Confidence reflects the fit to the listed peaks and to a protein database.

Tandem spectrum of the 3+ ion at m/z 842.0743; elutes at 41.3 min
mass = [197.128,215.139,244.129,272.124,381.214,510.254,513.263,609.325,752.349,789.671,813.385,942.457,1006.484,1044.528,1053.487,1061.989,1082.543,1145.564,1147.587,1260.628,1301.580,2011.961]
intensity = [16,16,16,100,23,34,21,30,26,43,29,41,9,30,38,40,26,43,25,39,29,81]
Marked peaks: a3 244.129, b3 272.124, y3 381.214, y4 510.254, b5 513.263, y5 609.325, y14^2 813.385, y18^2 1006.484, y9 1044.528, y19-NH3^2 1061.989, y11 1260.628, y18 2011.961
Matches:
- AAEIQESLGNHNDTANHLVEAYK (prob. 90%)
Modifications: none
Calculated monoisotopic mass: 2523.1990 Da
Backbone bonds with an ion: 8 of 22
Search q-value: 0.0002
Protein: Uncharacterized protein (CAALFM_CR01350CA, Q5A9E7)
Residues the ladder does not order: A1-E3, I4-Q5, E6-G9, N10-N12, D13-T14, A15-L18, A21-K23

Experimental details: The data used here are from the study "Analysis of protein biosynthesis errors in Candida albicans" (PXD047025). Sample organism: Candida albicans. Recorded for this sample: strain: T0; genotype: wild type; material: cells; medium: YPD; time: exponential phase (OD 1.0-1.5). Digestion: trypsin. For these measurements the instrument was Q Exactive.